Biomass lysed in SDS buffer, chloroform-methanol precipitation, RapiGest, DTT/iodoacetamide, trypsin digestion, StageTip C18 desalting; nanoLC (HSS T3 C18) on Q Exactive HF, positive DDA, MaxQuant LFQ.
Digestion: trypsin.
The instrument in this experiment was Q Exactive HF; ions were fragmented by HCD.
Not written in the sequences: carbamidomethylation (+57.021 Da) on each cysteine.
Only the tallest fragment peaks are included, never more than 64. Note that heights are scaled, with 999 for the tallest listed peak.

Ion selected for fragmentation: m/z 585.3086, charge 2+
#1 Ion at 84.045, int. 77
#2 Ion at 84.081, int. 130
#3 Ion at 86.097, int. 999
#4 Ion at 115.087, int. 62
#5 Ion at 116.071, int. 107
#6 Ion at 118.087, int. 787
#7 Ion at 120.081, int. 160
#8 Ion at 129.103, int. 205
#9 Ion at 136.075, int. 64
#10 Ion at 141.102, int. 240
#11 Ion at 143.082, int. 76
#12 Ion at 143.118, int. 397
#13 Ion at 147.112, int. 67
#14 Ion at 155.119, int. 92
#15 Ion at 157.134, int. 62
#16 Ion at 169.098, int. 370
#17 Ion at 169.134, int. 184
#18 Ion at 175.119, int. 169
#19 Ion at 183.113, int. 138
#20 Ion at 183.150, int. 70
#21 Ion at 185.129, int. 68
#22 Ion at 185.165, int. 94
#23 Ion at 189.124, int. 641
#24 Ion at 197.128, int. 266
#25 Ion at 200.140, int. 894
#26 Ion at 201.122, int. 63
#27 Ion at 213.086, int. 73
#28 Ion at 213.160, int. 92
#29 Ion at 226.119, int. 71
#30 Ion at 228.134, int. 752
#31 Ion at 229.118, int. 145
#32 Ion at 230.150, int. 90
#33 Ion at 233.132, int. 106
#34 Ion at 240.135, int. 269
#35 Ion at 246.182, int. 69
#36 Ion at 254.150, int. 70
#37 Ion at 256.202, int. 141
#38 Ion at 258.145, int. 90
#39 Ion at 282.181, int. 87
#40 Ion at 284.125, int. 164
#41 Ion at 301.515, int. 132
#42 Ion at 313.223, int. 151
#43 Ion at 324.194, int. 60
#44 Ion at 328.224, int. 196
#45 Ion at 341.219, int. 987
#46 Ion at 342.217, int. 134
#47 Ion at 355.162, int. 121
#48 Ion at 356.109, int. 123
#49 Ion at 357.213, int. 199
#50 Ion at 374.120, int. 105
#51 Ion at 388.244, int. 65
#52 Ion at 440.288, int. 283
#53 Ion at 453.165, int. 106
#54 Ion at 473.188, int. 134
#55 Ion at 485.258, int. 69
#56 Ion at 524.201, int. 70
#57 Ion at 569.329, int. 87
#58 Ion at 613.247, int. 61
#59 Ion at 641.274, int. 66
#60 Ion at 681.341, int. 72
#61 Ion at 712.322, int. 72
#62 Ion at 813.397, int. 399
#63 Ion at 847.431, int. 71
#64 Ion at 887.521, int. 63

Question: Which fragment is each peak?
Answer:
118.087: y1+
189.124: y2+
357.213: y4+
228.134: b2+
341.219: b3+
440.288: b4+
569.329: b5+
813.397: b7+
712.322: y7-H2O+
324.194: b3-NH3+
681.341: b6-NH3+
200.140: a2+
313.223: a3+
115.087: internal-AA-CO
141.102: internal-PA-CO
143.082: internal-AA
169.098: internal-PA
185.165: internal-LV-CO
201.122: internal-VE-CO
213.086: internal-DP
213.160: internal-LV
229.118: internal-VE
240.135: internal-PAA
284.125: internal-DPA
355.162: internal-DPAA
356.109: internal-EED-H2O
374.120: internal-EED
473.188: internal-VEED
84.045: Imm-E-H2O
86.097: Imm-L/I

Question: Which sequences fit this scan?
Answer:
* NLLVEEDPAAV (firm, 99%)